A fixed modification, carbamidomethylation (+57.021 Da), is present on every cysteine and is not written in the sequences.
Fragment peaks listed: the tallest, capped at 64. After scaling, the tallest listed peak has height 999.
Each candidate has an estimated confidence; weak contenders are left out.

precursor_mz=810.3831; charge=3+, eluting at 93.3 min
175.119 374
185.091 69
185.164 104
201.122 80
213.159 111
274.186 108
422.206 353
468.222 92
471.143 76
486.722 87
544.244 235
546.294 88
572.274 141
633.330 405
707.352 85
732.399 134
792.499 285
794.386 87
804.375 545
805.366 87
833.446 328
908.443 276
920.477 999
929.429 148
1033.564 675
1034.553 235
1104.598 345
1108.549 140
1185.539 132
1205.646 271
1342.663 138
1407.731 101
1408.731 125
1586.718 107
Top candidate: RGVSGDRDEN(deam)SFSLNSSLSSSAR [90%]
Elemental formula: C96H157N33O41 | Calculated mass: 2428.1215 Da | Error: +2.5 ppm | Cleavages seen: 8 of 22 | Measured neutral mass: 2428.127 Da | Residues whose order the peaks leave open: R1-D6, R7-D8, S11-F12, S13-L14, S16-A22
What each peak is:
804.375	p-H2O³⁺
175.119	y1
422.206	b8²⁺
908.443	y9
544.244	b10²⁺
929.429	y17²⁺
572.274	b6
1108.549	y11
1342.663	y13
1586.718	y15
486.722	b9²⁺
794.386	y8

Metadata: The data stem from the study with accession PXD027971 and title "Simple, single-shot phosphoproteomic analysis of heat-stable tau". Organisms in this study: Macaca mulatta and Rattus norvegicus. The sample: material: dorsolateral prefrontal cortex; time: 7 years of age; age group: young; extract: heat-stable fraction, total lysate (unenriched). Protein digestion was performed with trypsin. What were the spectra measured on? Q Exactive.